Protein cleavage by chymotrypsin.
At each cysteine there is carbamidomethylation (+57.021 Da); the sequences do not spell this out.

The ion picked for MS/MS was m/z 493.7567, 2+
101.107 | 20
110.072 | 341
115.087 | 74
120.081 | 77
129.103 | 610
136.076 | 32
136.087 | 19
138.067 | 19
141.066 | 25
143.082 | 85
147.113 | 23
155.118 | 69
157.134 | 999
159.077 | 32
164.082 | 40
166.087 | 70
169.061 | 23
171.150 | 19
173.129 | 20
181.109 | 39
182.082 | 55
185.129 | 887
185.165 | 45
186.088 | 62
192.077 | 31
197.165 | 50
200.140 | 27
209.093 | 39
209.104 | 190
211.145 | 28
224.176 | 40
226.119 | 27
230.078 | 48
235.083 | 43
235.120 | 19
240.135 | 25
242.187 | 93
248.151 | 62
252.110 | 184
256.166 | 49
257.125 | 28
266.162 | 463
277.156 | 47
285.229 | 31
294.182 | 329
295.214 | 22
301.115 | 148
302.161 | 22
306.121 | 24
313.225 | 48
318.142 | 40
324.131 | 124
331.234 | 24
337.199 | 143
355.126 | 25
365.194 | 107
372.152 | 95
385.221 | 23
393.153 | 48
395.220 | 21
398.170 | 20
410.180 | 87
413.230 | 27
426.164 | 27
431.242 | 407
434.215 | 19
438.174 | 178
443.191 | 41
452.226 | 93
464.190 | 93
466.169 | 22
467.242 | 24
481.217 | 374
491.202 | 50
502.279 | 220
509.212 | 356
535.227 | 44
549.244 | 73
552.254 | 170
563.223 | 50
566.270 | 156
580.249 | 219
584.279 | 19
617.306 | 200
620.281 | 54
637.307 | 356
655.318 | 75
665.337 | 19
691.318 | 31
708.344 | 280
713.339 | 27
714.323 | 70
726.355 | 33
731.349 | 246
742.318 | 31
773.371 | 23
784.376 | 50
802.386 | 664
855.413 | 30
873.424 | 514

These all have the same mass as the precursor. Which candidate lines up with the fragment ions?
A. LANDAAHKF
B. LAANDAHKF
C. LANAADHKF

Candidate B.

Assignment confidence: high, 99%
Fragment annotation: 101.107 immonium K; 110.072 immonium H; 115.087 int. AA-CO; 120.081 immonium F; 143.082 int. AA; 157.134 a2; 166.087 y1; 181.109 int. AH-CO; 185.129 b2; 186.088 int. AN; 209.104 int. AH; 230.078 int. ND; 256.166 b3; 257.125 int. AAN; 266.162 int. HK; 277.156 y2-NH3; 294.182 y2; 301.115 int. AND; 324.131 int. DAH; 337.199 int. AHK; 372.152 int. AAND; 413.230 y3-H2O; 431.242 y3; 438.174 int. NDAH; 452.226 int. DAHK; 502.279 y4; 617.306 y5; 713.339 y6-H2O; 714.323 y6-NH3; 731.349 y6; 784.376 y7-H2O; 802.386 y7; 855.413 y8-H2O; 873.424 y8